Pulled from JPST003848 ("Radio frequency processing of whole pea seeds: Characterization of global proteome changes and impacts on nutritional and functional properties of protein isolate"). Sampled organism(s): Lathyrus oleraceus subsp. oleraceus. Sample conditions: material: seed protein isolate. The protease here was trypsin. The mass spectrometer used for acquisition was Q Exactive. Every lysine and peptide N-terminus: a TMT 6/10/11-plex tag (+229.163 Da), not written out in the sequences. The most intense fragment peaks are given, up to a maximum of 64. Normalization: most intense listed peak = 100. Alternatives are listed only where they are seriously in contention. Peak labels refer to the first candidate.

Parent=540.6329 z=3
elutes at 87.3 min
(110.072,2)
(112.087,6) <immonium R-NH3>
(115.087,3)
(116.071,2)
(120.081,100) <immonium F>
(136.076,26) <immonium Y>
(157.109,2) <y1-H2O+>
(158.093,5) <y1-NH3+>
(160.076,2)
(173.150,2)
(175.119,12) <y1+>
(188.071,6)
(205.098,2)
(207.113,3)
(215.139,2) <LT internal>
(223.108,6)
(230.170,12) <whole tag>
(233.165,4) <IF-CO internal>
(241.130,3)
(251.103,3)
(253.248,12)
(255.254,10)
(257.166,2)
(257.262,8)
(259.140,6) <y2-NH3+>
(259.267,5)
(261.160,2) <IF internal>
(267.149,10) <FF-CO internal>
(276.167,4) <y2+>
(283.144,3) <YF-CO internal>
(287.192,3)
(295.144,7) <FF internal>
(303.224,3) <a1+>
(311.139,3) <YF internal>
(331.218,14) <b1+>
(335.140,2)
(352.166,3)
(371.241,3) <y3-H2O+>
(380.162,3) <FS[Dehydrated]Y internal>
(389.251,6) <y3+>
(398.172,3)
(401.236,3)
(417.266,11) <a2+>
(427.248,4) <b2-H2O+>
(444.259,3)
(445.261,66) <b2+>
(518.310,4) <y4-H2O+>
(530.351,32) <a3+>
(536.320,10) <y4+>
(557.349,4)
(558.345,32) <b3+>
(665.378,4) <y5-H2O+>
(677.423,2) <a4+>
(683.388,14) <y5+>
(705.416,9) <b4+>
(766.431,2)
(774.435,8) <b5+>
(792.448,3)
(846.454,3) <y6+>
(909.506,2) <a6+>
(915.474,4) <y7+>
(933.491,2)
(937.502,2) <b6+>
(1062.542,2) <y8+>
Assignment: TNIFS[Dehydrated]YFFLTR (90%)
Mods: dehydration on S5
Elemental formula: C77[13C]4H115N16[15N]O18
Monoisotopic mass: 1618.8711 Da
Bond coverage: 10 of 10
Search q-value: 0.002
Taxon: Pisum sativum
Measured neutral mass: 1618.877 Da
Residues whose order the peaks leave open: none